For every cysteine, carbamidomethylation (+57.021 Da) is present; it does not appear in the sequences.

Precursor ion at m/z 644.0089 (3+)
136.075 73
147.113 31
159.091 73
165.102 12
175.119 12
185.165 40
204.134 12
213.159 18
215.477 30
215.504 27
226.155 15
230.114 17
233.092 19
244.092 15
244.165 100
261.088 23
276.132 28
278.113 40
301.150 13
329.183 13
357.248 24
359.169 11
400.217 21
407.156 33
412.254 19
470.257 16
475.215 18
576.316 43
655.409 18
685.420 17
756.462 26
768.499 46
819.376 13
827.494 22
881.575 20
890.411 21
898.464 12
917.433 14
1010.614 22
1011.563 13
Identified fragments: y_1 +K = 147.11, y_2 +P = 244.17, y_3 +I = 357.25, y_6 +TQV = 685.42, y_7 +A = 756.46, y_8 +A = 827.49, b_2 +LV = 213.16, b_4 +EQ = 470.26, b_8 = 917.43, y_2-H2O = 226.16, a_2 = 185.17, internal-ATQ = 301.15, internal-TQV = 329.18, internal-ATQV = 400.22, imm(W) = 159.09
ID: LVEQFGQDWAATQVIPK - 99%
Mods: none
Molecular formula: C89H136N22O26
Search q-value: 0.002
Neutral mass: 1929.005 Da

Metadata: The protein sample was treated with trypsin for digestion. How were the spectra acquired? On Q Exactive HF-X, using HCD.